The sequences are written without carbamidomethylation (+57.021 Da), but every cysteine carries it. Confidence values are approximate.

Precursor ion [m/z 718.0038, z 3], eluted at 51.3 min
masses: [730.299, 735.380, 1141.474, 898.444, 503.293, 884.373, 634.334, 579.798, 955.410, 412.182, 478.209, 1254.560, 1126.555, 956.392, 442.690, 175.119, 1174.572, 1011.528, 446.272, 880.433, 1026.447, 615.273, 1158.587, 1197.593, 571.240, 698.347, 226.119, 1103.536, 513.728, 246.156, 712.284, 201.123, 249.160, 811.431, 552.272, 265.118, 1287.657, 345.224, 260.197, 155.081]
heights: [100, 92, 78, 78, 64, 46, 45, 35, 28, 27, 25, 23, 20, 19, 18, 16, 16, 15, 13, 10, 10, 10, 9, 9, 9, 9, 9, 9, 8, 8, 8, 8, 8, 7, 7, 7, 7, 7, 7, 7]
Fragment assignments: 175.119 -> y1; 246.156 -> y2; 345.224 -> y3; 446.272 -> y4; 503.293 -> y5; 634.334 -> y6; 735.380 -> y7; 898.444 -> y8; 1011.528 -> y9; 1126.555 -> y10; 1197.593 -> y11; 615.273 -> b5; 730.299 -> b6; 884.373 -> b8; 442.690 -> b8^2+; 955.410 -> b9; 478.209 -> b9^2+; 1026.447 -> b10; 513.728 -> b10^2+; 1141.474 -> b11; 571.240 -> b11^2+; 1254.560 -> b12; 880.433 -> y8-H2O; 712.284 -> b6-H2O; 155.081 -> PG internal; 201.123 -> TV internal; 226.119 -> PGA internal; 265.118 -> YT internal; 412.182 -> PGAAD internal
Interpretation: RAEEEDPGAADLYTMGTVAR
Chance of being right: 99%
Molecular formula: C89H142N26O34S | Calculated mass: 2150.9902 Da | Precursor neutral mass: 2150.990 Da

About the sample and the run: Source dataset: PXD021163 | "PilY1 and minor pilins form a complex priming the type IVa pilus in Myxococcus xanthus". Source species: Myxococcus xanthus DK 1622. Conditions of this sample: strain: DK1622 derivative. Digestion of the proteins employed trypsin. Recorded on Q Exactive.